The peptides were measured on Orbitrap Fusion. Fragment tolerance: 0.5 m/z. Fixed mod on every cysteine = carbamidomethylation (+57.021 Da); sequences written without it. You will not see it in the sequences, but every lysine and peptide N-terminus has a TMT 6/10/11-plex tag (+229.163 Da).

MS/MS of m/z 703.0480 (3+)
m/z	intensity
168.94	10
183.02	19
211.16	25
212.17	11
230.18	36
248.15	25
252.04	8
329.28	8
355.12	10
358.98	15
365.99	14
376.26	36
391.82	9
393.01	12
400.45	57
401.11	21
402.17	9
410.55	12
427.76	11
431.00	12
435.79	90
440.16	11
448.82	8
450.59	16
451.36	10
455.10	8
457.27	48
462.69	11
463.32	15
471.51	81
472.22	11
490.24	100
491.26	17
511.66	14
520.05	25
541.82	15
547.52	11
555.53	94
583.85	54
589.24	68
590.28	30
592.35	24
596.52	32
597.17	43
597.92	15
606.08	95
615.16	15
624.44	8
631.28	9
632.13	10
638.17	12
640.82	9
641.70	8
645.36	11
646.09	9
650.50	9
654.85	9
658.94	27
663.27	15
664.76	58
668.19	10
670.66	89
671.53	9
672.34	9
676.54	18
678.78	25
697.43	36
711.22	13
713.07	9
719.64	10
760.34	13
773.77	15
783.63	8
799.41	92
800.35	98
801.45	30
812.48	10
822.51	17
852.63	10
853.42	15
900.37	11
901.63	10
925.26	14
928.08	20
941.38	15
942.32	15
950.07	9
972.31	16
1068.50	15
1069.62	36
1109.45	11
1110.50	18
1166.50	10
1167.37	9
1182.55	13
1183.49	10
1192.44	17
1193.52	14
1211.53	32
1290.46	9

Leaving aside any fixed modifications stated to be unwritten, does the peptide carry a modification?
The answer is yes: phosphorylation on S6.

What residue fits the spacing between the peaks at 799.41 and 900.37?
Taking the difference yields 100.96, in agreement with threonine (T), residue mass 101.05.

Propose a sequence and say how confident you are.
RDQTAS[+79.9663]APATPLVNK
Posterior probability: 0.99

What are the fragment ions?
y1 = 376.26, y5^2 = 400.45, b5^2 = 401.11, b6-H3PO4^2 = 435.79, b7-H3PO4^2 = 471.51, y2-H2O = 472.22, y2 = 490.24, y2 13C = 491.26, b8-H3PO4^2 or b7^2 = 520.05, b9-H3PO4^2 = 555.53, y3 = 589.24, y3 13C = 590.28, b10-H3PO4^2 = 606.08, b10^2 = 654.85, parent-H3PO4^3 = 670.66, b13-H3PO4^2 or b12^2 = 760.34, b5-H2O = 783.63, y5 = 799.41, b13-H2O^2 = 800.35, y6 = 900.37, y8 = 1068.50

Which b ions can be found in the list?
b5 and b10.